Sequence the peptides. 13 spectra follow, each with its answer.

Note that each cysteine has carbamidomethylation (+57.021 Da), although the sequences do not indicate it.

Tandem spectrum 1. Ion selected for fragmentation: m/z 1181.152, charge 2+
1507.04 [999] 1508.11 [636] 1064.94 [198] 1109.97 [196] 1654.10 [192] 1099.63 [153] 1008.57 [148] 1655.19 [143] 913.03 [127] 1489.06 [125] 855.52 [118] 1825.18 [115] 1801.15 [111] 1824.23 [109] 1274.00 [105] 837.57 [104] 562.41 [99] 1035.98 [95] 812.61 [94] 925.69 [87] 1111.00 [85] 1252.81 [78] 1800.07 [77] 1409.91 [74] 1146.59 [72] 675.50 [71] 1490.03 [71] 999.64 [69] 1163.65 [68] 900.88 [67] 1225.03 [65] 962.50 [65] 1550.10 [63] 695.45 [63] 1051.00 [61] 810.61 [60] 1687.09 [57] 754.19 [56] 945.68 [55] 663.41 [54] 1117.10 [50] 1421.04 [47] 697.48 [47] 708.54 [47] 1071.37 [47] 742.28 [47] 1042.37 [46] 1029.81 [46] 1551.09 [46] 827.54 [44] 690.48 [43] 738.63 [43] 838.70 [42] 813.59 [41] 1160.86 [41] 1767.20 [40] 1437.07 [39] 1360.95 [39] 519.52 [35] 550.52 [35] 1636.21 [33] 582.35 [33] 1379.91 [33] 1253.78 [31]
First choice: YGAFVGLFPGKDALLHISQISK
Reliability: 99%
Molecular formula: C112H173N27O29
Backbone bonds with an ion: 13 of 21
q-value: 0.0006
Stretches of unproven order: Y1-G2, F4-V5, G10-D12, A13-L14, S18-I20, S21-K22
Fragment matches: {"y5": 562.41, "y6": 675.50, "b7-H2O": 690.48, "b7": 708.54, "y14²⁺": 754.19, "y7": 812.61, "y7+i": 813.59, "a8": 827.54, "b8-H2O": 837.57, "b8-H2O+i": 838.70, "b8": 855.52, "y8": 925.69, "y19²⁺": 1035.98, "b20²⁺": 1064.94, "y20²⁺": 1071.37, "y10": 1109.97, "y10+i": 1111.00, "b12": 1252.81, "b12+i": 1253.78, "y13": 1409.91, "y14-H2O": 1489.06, "y14": 1507.04, "y14+i": 1508.11, "b15": 1550.10, "b15+i": 1551.09, "y15": 1654.10, "y15+i": 1655.19, "b16": 1687.09, "y16": 1767.20, "b17": 1800.07, "y17": 1824.23, "y17+i": 1825.18}

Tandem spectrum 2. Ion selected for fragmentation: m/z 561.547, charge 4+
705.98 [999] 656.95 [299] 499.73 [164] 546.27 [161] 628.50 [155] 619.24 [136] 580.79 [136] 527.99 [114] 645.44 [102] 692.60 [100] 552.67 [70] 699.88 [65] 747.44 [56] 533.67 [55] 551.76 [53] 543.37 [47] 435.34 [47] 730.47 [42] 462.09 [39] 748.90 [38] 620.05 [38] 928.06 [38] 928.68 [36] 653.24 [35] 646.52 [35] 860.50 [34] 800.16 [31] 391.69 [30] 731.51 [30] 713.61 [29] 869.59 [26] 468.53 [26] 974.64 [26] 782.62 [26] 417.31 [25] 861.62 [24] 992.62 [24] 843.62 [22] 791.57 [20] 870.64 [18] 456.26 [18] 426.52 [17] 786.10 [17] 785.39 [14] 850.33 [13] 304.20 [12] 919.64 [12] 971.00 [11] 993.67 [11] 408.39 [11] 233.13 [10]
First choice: KFIDNELKEASVSHVEIER
Reliability: 99%
Molecular formula: C98H159N27O33
Backbone bonds with an ion: 12 of 18
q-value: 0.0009
Stretches of unproven order: N5-E6, E9-V12, I17-R19
Fragment matches: {"y3": 417.31, "y7²⁺": 435.34, "y13³⁺": 499.73, "y4": 546.27, "y15³⁺": 580.79, "y16³⁺ or y11-H2O²⁺": 619.24, "y11²⁺": 628.50, "y5": 645.44, "y5+i": 646.52, "y17³⁺": 656.95, "y12²⁺": 692.60, "y18³⁺": 705.98, "b6-NH3": 730.47, "b6": 747.44, "y13²⁺": 748.90, "y6": 782.62, "b14²⁺": 800.16, "b7": 860.50, "b7+i": 861.62, "y7": 869.59, "y7+i": 870.64, "y16²⁺": 928.06}

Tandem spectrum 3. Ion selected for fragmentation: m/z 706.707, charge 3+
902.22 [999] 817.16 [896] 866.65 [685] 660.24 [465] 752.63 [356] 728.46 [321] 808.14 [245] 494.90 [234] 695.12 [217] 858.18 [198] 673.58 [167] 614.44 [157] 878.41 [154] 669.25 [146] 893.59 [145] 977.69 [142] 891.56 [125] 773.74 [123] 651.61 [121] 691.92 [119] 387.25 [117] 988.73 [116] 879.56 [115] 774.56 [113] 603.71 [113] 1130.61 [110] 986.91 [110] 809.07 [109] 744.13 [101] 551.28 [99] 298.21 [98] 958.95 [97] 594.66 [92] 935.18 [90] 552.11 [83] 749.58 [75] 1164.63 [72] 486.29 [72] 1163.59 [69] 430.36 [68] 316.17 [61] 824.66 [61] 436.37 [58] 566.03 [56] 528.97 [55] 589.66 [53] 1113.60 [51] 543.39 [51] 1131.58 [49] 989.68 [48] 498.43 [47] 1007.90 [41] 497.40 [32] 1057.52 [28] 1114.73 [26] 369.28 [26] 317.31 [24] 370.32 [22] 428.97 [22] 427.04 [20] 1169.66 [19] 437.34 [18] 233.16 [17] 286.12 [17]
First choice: DSIAVESAKDNPYANLIAVK
Reliability: 99%
Molecular formula: C93H152N24O32
Backbone bonds with an ion: 12 of 19
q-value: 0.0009
Stretches of unproven order: D1-S2, S7-A8, K9-N11, A14-N15, I17-V19
Fragment matches: {"b3-H2O": 298.21, "b3": 316.17, "b4-H2O": 369.28, "b4": 387.25, "y4": 430.36, "b5": 486.29, "y9²⁺": 494.90, "y5": 543.39, "b11²⁺": 566.03, "b12²⁺": 614.44, "y12²⁺": 673.58, "y7": 728.46, "y14²⁺": 752.63, "y15-H2O²⁺": 808.14, "y15²⁺": 817.16, "y16²⁺": 866.65, "y8": 891.56, "y17²⁺": 902.22, "y18²⁺": 958.95, "b19-H2O²⁺": 977.69, "b19²⁺": 986.91, "y9": 988.73, "y9+i": 989.68, "b11-NH3": 1113.60, "b11-NH3+i": 1114.73, "b11": 1130.61, "b11+i": 1131.58}

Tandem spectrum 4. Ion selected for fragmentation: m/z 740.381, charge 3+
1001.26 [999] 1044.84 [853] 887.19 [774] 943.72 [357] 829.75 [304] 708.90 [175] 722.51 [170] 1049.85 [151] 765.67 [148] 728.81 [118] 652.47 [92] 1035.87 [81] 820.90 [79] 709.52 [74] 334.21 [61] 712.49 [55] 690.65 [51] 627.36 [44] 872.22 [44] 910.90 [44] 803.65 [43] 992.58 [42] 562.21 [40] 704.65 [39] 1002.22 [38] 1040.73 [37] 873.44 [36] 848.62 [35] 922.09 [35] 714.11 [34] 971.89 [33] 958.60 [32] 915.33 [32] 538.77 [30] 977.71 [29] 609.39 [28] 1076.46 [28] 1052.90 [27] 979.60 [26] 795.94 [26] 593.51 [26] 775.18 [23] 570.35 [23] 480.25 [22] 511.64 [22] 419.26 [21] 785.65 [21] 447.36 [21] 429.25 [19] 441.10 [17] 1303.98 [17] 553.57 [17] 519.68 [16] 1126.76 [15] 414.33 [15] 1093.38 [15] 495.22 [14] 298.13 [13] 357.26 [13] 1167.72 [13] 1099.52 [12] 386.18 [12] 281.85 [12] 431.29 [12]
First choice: MSDLDQILNLVEEAKELMK
Reliability: 99%
Molecular formula: C95H163N23O33S2
Backbone bonds with an ion: 12 of 18
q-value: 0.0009
Stretches of unproven order: N9-V11, E13-E16, M18-K19
Fragment matches: {"b3": 334.21, "b4": 447.36, "b5": 562.21, "y11²⁺": 652.47, "y12²⁺": 708.90, "y13²⁺": 765.67, "b7": 803.65, "y14²⁺": 829.75, "y7": 848.62, "y15²⁺": 887.19, "b16²⁺": 915.33, "y16²⁺": 943.72, "b17²⁺": 971.89, "y8": 977.71, "y17²⁺": 1001.26, "y18-H2O²⁺": 1035.87, "y18²⁺": 1044.84}

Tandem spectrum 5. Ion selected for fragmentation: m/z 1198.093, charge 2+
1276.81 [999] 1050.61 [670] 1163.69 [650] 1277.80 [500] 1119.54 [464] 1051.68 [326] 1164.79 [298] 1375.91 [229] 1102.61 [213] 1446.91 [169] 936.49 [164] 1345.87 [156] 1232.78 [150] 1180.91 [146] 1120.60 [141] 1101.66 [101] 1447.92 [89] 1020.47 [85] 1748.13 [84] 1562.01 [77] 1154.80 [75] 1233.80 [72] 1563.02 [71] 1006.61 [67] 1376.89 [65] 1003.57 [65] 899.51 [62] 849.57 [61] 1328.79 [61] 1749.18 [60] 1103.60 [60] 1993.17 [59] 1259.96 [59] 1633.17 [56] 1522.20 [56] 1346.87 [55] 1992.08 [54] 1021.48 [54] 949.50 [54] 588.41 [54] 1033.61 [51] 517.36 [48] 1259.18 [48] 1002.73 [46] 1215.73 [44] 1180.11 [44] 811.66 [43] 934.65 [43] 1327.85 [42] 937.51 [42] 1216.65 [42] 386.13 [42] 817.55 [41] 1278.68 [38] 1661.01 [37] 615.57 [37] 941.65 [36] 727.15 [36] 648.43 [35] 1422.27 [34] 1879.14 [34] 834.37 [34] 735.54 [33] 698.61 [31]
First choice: IYQNEDADAVIINSNFAIEQK
Reliability: 99%
Molecular formula: C105H163N27O37
Backbone bonds with an ion: 13 of 20
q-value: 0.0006
Stretches of unproven order: I1-E5, D6-A7, E19-K21
Fragment matches: {"y4": 517.36, "y5": 588.41, "b5": 648.43, "b7-NH3": 817.55, "b7": 834.37, "y7": 849.57, "y8": 936.49, "y8+i": 937.51, "b8": 949.50, "b9-NH3": 1003.57, "b9": 1020.47, "b9+i": 1021.48, "y9-NH3": 1033.61, "y9": 1050.61, "y9+i": 1051.68, "b10-H2O": 1101.66, "b10-NH3": 1102.61, "b10-NH3+i": 1103.60, "b10": 1119.54, "b10+i": 1120.60, "y10": 1163.69, "y10+i": 1164.79, "b11-NH3": 1215.73, "b11-NH3+i": 1216.65, "b11": 1232.78, "b11+i": 1233.80, "y11": 1276.81, "y11+i": 1277.80, "b12-H2O": 1327.85, "b12-NH3": 1328.79, "b12": 1345.87, "b12+i": 1346.87, "y12": 1375.91, "y12+i": 1376.89, "y13": 1446.91, "y13+i": 1447.92, "y14": 1562.01, "y14+i": 1563.02, "b15": 1661.01, "y16": 1748.13, "y16+i": 1749.18, "b17": 1879.14, "b18": 1992.08, "b18+i": 1993.17}

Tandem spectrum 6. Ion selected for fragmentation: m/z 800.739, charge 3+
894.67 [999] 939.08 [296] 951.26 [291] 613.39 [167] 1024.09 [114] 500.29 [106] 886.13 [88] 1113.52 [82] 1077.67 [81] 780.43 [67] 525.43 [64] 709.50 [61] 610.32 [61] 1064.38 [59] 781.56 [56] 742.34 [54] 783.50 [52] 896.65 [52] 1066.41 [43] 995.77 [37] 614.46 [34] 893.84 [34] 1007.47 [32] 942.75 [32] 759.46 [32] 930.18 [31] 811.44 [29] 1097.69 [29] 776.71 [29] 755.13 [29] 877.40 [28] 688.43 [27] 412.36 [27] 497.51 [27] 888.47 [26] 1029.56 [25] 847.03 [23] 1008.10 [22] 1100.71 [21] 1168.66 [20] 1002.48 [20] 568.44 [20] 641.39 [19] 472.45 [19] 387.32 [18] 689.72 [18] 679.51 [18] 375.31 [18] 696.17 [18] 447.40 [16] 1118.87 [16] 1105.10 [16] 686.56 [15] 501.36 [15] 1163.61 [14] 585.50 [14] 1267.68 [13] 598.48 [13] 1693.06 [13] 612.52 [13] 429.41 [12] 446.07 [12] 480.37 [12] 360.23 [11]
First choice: AAMLLIPEPWLYNEANDANVR
Reliability: 90%
Molecular formula: C108H166N28O32S
Backbone bonds with an ion: 7 of 20
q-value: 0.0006
Stretches of unproven order: A1-L5, P7-Y12, N16-V20
Fragment matches: {"b5": 500.29, "b5+i": 501.36, "b6": 613.39, "b6+i": 614.46, "y6": 688.43, "y7-NH3": 742.34, "y7": 759.46, "y8": 888.47, "y15²⁺": 894.67, "y16²⁺": 951.26, "y9": 1002.48, "b20²⁺": 1113.52}

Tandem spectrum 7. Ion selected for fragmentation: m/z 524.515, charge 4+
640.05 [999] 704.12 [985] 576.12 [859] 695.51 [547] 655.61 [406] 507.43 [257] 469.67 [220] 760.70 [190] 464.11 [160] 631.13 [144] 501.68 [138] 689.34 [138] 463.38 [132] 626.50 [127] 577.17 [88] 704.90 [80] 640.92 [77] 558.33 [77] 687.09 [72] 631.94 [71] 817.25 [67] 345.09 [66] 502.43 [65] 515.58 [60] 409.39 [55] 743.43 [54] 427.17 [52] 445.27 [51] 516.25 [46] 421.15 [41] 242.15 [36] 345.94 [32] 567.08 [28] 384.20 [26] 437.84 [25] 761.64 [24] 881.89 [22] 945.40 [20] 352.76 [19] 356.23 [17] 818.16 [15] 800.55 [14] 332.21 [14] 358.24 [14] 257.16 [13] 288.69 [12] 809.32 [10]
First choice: MSDEILQQFEAVKDDKAK
Reliability: 99%
Molecular formula: C90H147N23O32S
Backbone bonds with an ion: 5 of 17
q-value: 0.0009
Stretches of unproven order: S2-I5, Q8-E10, A11-K18
Fragment matches: {"y8²⁺": 437.84, "y12³⁺": 469.67, "y13³⁺": 507.43, "y5 or b5": 576.12, "y16³⁺ or b16³⁺": 626.50, "y11-H2O²⁺ or y11-NH3²⁺": 631.13, "y11²⁺": 640.05, "y17³⁺": 655.61, "b6": 689.34, "y6 or y12²⁺": 704.12, "y13²⁺ or b13²⁺": 760.70, "b7": 817.25, "b7+i": 818.16}

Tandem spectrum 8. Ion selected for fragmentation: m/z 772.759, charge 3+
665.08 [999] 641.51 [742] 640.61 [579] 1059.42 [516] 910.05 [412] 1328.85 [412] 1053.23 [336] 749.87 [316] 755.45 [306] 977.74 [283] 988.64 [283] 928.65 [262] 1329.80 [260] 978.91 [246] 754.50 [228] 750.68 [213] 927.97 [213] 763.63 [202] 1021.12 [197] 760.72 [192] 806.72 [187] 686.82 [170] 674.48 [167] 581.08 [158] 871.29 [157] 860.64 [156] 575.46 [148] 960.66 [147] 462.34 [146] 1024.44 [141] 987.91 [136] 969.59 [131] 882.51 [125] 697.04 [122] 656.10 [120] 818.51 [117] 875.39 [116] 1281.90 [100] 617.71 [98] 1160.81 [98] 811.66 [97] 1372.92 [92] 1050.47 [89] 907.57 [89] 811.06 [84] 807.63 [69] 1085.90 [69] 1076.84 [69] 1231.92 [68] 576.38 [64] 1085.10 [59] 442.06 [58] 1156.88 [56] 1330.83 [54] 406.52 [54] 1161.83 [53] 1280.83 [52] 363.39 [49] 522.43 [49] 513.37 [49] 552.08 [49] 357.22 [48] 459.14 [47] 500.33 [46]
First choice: AKYVNELGLPAYDAHVLTLTK
Reliability: 99%
Molecular formula: C107H170N26O31
Backbone bonds with an ion: 13 of 20
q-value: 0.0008
Stretches of unproven order: A1-K2, V4-N5, Y12-D13, L17-K21
Fragment matches: {"b3": 363.39, "y7²⁺": 406.52, "y8²⁺": 442.06, "y4 or b4": 462.34, "y5": 575.46, "y10²⁺": 581.08, "y12-H2O²⁺": 656.10, "y12²⁺": 665.08, "y6": 674.48, "y14²⁺": 749.87, "y15²⁺": 806.72, "y7": 811.66, "b7": 818.51, "y16²⁺": 871.29, "b8": 875.39, "y8": 882.51, "y17²⁺ or b17²⁺": 927.97, "a9": 960.66, "y18²⁺": 977.74, "b9": 988.64, "y19²⁺": 1059.42, "b20-H2O²⁺": 1076.84, "b11": 1156.88, "y10": 1160.81, "y10+i": 1161.83, "y11": 1231.92, "y12": 1328.85, "y12+i": 1329.80}

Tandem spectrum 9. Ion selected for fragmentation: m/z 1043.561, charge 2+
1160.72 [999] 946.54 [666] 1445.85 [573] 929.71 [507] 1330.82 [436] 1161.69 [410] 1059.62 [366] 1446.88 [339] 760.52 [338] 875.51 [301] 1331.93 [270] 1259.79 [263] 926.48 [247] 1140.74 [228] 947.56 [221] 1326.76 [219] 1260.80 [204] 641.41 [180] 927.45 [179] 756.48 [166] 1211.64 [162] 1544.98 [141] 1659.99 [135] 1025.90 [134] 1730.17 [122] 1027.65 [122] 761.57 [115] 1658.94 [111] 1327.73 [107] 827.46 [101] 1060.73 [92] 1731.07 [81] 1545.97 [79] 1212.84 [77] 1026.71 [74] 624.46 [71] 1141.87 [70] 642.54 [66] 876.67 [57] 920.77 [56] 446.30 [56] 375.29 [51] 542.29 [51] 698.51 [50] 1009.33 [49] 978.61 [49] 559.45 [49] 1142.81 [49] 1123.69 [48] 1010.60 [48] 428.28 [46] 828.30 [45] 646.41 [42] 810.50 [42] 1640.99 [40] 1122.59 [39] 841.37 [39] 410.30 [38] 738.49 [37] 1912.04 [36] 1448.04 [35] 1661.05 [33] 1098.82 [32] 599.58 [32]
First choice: LDKANVDAVTLADNSLATVR
Reliability: 99%
Molecular formula: C88H152N26O32
Backbone bonds with an ion: 17 of 19
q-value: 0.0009
Stretches of unproven order: L1-D2, T18-V19
Fragment matches: {"y3": 375.29, "b4-H2O": 410.30, "y4": 446.30, "b5": 542.29, "y5": 559.45, "b6-NH3": 624.46, "b6": 641.41, "b6+i": 642.54, "y6": 646.41, "b7-H2O": 738.49, "b7": 756.48, "y7": 760.52, "y7+i": 761.57, "b8-NH3": 810.50, "b8": 827.46, "b8+i": 828.30, "y8": 875.51, "y8+i": 876.67, "y18-H2O²⁺": 920.77, "b9": 926.48, "b9+i": 927.45, "y18²⁺": 929.71, "y9": 946.54, "y9+i": 947.56, "b10-NH3": 1010.60, "b10": 1027.65, "y10": 1059.62, "y10+i": 1060.73, "b11-H2O": 1122.59, "b11-NH3": 1123.69, "b11": 1140.74, "b11+i": 1141.87, "y11": 1160.72, "y11+i": 1161.69, "b12": 1211.64, "b12+i": 1212.84, "y12": 1259.79, "y12+i": 1260.80, "b13": 1326.76, "b13+i": 1327.73, "y13": 1330.82, "y13+i": 1331.93, "y14": 1445.85, "y14+i": 1446.88, "y15": 1544.98, "y15+i": 1545.97, "y16": 1658.94, "y16+i": 1659.99, "y17": 1730.17, "y17+i": 1731.07, "b19": 1912.04}

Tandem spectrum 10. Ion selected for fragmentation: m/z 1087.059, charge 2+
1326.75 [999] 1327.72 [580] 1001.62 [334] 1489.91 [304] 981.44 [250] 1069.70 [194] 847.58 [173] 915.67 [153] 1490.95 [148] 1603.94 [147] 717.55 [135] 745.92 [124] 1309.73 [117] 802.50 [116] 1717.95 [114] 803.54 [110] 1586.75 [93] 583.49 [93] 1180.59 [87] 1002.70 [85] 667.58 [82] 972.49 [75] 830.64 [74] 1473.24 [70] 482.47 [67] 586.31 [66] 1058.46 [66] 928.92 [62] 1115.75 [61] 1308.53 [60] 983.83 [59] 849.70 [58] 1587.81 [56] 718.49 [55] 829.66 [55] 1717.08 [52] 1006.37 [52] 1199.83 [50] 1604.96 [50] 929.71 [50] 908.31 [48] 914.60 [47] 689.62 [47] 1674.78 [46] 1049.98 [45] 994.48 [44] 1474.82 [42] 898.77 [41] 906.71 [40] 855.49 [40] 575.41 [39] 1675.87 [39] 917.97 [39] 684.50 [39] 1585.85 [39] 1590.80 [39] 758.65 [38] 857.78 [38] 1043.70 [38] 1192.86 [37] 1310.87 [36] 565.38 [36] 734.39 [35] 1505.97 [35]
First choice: VIMILNYPNNPTGYTPTHK
Reliability: 99%
Molecular formula: C99H153N25O28S
Backbone bonds with an ion: 10 of 18
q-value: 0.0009
Stretches of unproven order: V1-I2, P8-N9, P11-Y14, P16-K19
Fragment matches: {"y4": 482.47, "y5-H2O": 565.38, "y5": 583.49, "b6-NH3": 667.58, "b6": 684.50, "y14²⁺": 802.50, "b7-H2O": 829.66, "b7-NH3": 830.64, "b7": 847.58, "y16²⁺": 915.67, "y17²⁺": 981.44, "y9": 1001.62, "y9+i": 1002.70, "y10": 1115.75, "y12-NH3": 1309.73, "y12-NH3+i": 1310.87, "y12": 1326.75, "y12+i": 1327.72, "y13": 1489.91, "y13+i": 1490.95, "y14-H2O": 1585.85, "y14-NH3": 1586.75, "y14-NH3+i": 1587.81, "b14": 1590.80, "y14": 1603.94, "y14+i": 1604.96, "y15": 1717.08}

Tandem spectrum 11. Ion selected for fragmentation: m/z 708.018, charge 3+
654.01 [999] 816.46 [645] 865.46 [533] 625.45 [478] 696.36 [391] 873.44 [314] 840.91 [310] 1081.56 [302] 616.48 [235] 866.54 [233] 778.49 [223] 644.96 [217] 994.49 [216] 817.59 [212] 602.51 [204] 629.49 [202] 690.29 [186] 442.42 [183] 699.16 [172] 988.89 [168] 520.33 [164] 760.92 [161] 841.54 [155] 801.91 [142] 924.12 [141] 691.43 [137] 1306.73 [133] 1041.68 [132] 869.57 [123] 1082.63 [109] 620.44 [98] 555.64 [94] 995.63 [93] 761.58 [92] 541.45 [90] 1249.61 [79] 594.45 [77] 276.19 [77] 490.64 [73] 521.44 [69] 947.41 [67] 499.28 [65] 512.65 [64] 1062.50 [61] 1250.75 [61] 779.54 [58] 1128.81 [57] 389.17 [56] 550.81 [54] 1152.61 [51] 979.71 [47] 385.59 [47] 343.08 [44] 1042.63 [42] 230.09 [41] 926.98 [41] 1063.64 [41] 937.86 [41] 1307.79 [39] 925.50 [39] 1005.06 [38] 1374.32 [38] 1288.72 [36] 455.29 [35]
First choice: TKIVCTIGPASESEEMIEK
Reliability: 99%
Molecular formula: C89H152N22O33S2
Backbone bonds with an ion: 14 of 18
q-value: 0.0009
Stretches of unproven order: T1-K2, I3-V4, T6-I7
Fragment matches: {"b2": 230.09, "y2": 276.19, "y3": 389.17, "b4": 442.42, "y4": 520.33, "y9²⁺": 541.45, "b5": 602.51, "y11-H2O²⁺": 616.48, "b12-H2O²⁺": 620.44, "y11²⁺": 625.45, "b12²⁺": 629.49, "y12-H2O²⁺": 644.96, "y12²⁺": 654.01, "y14²⁺": 760.92, "y6": 778.49, "y6+i": 779.54, "b15²⁺": 801.91, "b7": 816.46, "b7+i": 817.59, "y15²⁺": 840.91, "y7": 865.46, "y7+i": 866.54, "b8": 873.44, "b17²⁺": 924.12, "b18-H2O²⁺": 979.71, "b18²⁺": 988.89, "y8": 994.49, "y8+i": 995.63, "b10": 1041.68, "b10+i": 1042.63, "y9": 1081.56, "y9+i": 1082.63, "b11": 1128.81, "y10": 1152.61, "y11": 1249.61, "y11+i": 1250.75, "y12-H2O": 1288.72, "y12": 1306.73, "y12+i": 1307.79}

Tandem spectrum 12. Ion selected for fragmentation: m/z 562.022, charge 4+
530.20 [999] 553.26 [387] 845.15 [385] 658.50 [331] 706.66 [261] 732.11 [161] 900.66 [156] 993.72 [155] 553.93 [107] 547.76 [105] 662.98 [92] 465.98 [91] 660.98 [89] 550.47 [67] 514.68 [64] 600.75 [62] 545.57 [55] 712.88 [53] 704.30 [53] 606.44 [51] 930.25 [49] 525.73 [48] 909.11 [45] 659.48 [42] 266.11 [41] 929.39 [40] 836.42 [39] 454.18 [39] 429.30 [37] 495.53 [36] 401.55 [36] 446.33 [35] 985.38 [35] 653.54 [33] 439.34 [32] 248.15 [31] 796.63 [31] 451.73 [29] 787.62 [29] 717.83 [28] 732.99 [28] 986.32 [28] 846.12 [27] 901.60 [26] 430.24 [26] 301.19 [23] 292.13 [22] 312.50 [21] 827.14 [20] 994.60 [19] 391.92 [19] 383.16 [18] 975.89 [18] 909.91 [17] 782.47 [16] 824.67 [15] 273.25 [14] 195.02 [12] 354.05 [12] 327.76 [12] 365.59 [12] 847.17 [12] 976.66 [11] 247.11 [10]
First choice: GAHYKPEFPERNDEEWLK
Reliability: 99%
Molecular formula: C102H145N27O31
Backbone bonds with an ion: 9 of 17
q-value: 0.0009
Stretches of unproven order: G1-A2, P6-E7, P9-D13, L17-K18
Fragment matches: {"b3-H2O": 248.15, "b3": 266.11, "y3": 446.33, "b8²⁺": 465.98, "y10²⁺": 658.50, "y15³⁺": 660.98, "b16³⁺": 662.98, "y5": 704.30, "y16³⁺": 706.66, "y11²⁺": 732.11, "y13²⁺": 845.15, "b15²⁺ or y14-NH3²⁺": 900.66, "y14²⁺": 909.11, "b8": 930.25, "b16²⁺": 993.72}

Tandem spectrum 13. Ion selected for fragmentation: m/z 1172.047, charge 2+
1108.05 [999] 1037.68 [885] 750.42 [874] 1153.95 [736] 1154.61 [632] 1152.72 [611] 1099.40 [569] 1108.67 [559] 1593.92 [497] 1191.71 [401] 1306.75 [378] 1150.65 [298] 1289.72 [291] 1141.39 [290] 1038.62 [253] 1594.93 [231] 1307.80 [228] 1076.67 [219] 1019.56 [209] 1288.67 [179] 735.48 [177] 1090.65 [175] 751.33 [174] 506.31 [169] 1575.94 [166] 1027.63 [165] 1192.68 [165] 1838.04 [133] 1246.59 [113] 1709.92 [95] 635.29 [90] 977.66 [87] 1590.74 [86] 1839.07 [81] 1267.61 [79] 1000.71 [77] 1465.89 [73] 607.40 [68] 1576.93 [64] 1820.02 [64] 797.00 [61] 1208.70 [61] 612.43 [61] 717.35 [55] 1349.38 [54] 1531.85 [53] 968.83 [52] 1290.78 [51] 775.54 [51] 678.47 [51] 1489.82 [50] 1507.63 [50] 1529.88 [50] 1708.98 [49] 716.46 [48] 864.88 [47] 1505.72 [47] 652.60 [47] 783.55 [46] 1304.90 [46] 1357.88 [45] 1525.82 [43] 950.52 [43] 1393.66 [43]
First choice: AYRDEDRVADDSNTPTFVSGK
Reliability: 99%
Molecular formula: C98H151N29O38
Backbone bonds with an ion: 10 of 20
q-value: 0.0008
Stretches of unproven order: A1-D4, R7-A9, P15-G20
Fragment matches: {"b4": 506.31, "a5": 607.40, "b5": 635.29, "y7": 735.48, "b6": 750.42, "b6+i": 751.33, "y9": 950.52, "a8": 977.66, "y10": 1037.68, "y10+i": 1038.62, "b9": 1076.67, "b20²⁺": 1099.40, "y11": 1152.72, "b10": 1191.71, "b10+i": 1192.68, "y12": 1267.61, "b11-H2O": 1288.67, "b11-NH3": 1289.72, "b11-NH3+i": 1290.78, "b11": 1306.75, "b11+i": 1307.80, "b12": 1393.66, "b13-H2O": 1489.82, "b13": 1507.63, "y15-H2O": 1575.94, "b14-H2O": 1590.74, "y15": 1593.92, "y15+i": 1594.93, "y16": 1708.98, "y17-H2O": 1820.02, "y17": 1838.04, "y17+i": 1839.07}

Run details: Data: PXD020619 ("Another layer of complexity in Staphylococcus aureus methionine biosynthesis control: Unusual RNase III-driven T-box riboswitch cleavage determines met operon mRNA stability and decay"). This one is from Staphylococcus aureus subsp. aureus str. Newman. Proteolysis was carried out with trypsin. Fragment masses are of low resolution, good to about 0.5 m/z.